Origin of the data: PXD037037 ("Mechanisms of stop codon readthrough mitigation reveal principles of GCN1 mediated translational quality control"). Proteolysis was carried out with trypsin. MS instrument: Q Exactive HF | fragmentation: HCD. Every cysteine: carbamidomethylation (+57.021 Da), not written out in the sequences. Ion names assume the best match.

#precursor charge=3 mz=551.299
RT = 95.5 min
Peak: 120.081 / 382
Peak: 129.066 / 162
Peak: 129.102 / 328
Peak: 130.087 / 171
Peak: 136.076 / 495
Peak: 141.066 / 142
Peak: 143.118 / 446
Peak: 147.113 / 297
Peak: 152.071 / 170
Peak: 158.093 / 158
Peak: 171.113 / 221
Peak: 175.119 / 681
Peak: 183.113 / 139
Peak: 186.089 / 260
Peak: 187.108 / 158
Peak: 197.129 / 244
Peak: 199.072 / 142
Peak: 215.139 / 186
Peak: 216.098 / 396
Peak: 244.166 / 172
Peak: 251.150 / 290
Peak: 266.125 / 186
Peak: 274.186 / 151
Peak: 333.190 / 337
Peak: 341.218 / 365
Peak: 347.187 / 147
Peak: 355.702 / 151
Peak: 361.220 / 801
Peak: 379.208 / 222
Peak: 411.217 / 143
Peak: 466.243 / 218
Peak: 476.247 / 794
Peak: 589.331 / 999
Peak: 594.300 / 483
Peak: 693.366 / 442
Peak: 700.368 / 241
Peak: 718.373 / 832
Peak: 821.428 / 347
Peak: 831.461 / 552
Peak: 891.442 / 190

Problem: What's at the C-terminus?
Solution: Arginine [R].

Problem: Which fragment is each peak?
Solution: y1-NH3 (158.093); y1 (175.119); int(SV) (187.108); b2-NH3 (199.072); b2 (216.098); int(LH) (251.150); int(HQ) (266.125); y2 (274.186); int(VQL) (341.218); b6 2+ (347.187); y3 (361.220); int(QLH) (379.208); b7 2+ (411.217); b4 (466.243); y4 (476.247); y5 (589.331); b5 (594.300); b6 (693.366); y6-H2O (700.368); y6 (718.373); b7 (821.428); y7 (831.461)

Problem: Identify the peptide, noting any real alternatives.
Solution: SQLHQVQLELDSVR (high)

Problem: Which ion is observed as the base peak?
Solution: Ion: y5. m/z: 589.331. Corresponds to the last 5 residues (LDSVR), charge 1+.